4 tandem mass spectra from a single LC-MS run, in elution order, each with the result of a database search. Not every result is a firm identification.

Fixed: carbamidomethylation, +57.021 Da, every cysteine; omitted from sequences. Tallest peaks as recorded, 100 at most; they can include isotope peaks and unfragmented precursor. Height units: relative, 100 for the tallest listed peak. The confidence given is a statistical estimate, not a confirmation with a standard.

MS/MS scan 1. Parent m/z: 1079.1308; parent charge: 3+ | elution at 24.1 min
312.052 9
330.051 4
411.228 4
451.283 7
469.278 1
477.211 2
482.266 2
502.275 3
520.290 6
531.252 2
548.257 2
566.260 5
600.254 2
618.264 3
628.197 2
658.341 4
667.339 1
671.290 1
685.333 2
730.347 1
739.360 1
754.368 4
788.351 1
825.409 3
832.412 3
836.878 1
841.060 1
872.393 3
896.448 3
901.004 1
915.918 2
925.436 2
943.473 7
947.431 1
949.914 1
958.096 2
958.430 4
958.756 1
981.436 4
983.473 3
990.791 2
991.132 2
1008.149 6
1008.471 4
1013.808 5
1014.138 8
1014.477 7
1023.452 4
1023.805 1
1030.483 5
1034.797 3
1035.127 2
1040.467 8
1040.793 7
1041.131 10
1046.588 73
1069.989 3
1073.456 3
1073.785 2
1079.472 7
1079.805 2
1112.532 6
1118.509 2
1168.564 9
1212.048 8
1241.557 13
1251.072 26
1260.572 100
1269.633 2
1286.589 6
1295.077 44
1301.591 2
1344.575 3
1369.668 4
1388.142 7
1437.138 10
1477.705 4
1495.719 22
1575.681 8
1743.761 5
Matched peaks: 411.228 (y3+), 469.278 (b5+), 482.266 (y4+), 548.257 (y12-NH3++), 618.264 (b6-H2O+), 667.339 (y7+), 685.333 (y14++), 754.368 (y8+), 825.409 (y9+), 896.448 (y10+), 983.473 (y11+), 1112.532 (y12+), 1241.557 (y13+), 1251.072 (y26-H3PO4++), 1369.668 (y14+)
Proposed peptides:
#1 SPVGKS(ph)PPSTGSTYGS(ph)SQKEESAASGGAAYTK as its M+1 isotope - 0.15
#2 SPVGKS(ph)PPS(ph)TGSTYGSSQKEESAASGGAAYTK as its M+1 isotope - 0.15
#3 SPVGKS(ph)PPSTGSTYGSS(ph)QKEESAASGGAAYTK as its M+1 isotope - 0.10
#4 SPVGKS(ph)PPSTGS(ph)TYGSSQKEESAASGGAAYTK as its M+1 isotope - 0.05

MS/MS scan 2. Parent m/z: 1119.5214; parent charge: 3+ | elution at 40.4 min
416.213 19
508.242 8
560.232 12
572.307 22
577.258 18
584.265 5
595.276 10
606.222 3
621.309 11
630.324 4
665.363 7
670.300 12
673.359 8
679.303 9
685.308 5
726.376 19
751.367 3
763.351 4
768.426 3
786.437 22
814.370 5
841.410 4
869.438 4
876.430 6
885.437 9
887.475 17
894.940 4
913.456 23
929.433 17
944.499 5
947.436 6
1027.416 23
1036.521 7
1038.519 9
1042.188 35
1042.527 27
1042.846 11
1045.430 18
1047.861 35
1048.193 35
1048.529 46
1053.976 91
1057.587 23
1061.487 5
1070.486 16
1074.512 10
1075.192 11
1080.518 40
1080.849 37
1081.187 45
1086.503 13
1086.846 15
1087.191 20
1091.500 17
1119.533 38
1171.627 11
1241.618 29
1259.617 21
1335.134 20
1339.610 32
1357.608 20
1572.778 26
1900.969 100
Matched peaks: 416.213 (b4+), 508.242 (y4-H3PO4+), 572.307 (b6+), 595.276 (y5-H3PO4+), 606.222 (y4+), 673.359 (b7+), 679.303 (y12-H3PO4++), 768.426 (b8-H2O+), 786.437 (b8+), 885.437 (b18-H2O++), 887.475 (b9+), 929.433 (y17-H3PO4++), 944.499 (b10+), 1045.430 (y9-H3PO4+), 1057.587 (b11+), 1086.503 (precursor-H3PO4+++), 1086.846 (precursor-H3PO4+++ M+1), 1171.627 (b12+), 1357.608 (y12-H3PO4+), 1572.778 (b16+), 1900.969 (b19+)
Proposed peptides:
#1 KATDGVTLTGINQTGDQSLPSKPS(ph)SVSS(ph)YEK as its M+1 isotope - 0.25
#2 KATDGVTLTGINQTGDQSLPSKPSS(ph)VSS(ph)YEK as its M+1 isotope - 0.15
#3 KATDGVTLTGINQTGDQSLPSKPS(ph)SVS(ph)SYEK as its M+1 isotope - 0.10
#4 KATDGVTLTGINQTGDQSLPS(ph)KPSSVSS(ph)YEK as its M+1 isotope - 0.10

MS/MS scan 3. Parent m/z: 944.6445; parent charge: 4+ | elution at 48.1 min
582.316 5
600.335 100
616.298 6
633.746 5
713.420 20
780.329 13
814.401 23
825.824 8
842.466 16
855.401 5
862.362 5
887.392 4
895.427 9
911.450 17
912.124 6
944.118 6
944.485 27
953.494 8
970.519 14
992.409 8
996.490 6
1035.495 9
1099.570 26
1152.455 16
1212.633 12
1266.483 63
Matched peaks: 582.316 (y5-H2O+), 600.335 (y5+), 633.746 (b11++), 713.420 (y6+), 780.329 (b7+), 825.824 (b15++), 842.466 (y7+), 855.401 (y14++), 953.494 (y8-NH3+), 970.519 (y8+), 992.409 (b9+), 1099.570 (y9+), 1152.455 (b10+), 1212.633 (y10+), 1266.483 (b11+)
Proposed peptides:
#1 N(deam)GFPHPEPDCNPSEAASEES(ph)NSEIEQEIPVEQK - 0.90

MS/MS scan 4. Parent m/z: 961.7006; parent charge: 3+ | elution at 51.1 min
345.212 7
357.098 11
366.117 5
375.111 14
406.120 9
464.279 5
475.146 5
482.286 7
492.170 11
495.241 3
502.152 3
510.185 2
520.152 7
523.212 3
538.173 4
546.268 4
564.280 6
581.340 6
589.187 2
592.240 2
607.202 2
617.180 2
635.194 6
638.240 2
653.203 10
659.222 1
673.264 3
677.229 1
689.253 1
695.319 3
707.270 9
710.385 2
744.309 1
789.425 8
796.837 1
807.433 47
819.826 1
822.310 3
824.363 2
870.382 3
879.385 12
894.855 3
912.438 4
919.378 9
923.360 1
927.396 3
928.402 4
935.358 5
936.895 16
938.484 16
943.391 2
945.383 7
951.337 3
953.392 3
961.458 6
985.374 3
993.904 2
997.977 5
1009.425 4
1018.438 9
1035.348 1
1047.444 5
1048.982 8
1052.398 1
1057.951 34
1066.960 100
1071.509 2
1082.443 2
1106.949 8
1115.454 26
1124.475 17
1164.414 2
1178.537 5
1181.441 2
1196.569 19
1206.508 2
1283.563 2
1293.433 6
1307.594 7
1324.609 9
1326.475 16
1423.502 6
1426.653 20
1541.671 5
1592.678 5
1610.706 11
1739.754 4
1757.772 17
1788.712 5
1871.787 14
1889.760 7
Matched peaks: 345.212 (y3+), 357.098 (b4-H2O+), 375.111 (b4+), 510.185 (a5+), 538.173 (b5+), 564.280 (int PQ(deam)VHT), 581.340 (y5+), 635.194 (b6-H2O+), 653.203 (b6+), 710.385 (y6+), 789.425 (y7-H2O+), 807.433 (y7+), 879.385 (y15-H3PO4++), 919.378 (y15-H2O++), 923.360 (y23+++), 936.895 (y16-H3PO4++), 938.484 (y8+), 1018.438 (y17-H3PO4++), 1066.960 (y18-H3PO4++), 1106.949 (y18-H2O++), 1124.475 (y19-H3PO4++), 1178.537 (y10-H2O+), 1196.569 (y10+), 1307.594 (y11-H2O+), 1610.706 (y14-H3PO4+), 1757.772 (y15-H3PO4+)
Proposed peptides:
#1 DGDSYDPYDFSDT(ph)EEEMPQ(deam)VHTPK - 0.85

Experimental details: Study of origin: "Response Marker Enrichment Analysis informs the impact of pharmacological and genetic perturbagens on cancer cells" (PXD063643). Source organism: Homo sapiens. Recorded for this sample: strain: P31/FUJ; material: acute myeloid leukaemia cell line cells; health: acute myeloid leukaemia; treatment: cytarabine; dose: 2 µM; time: 2 h; extract: phosphopeptide enrichment (TiO2). Enzymatic digestion was performed using trypsin. Acquired on Q Exactive.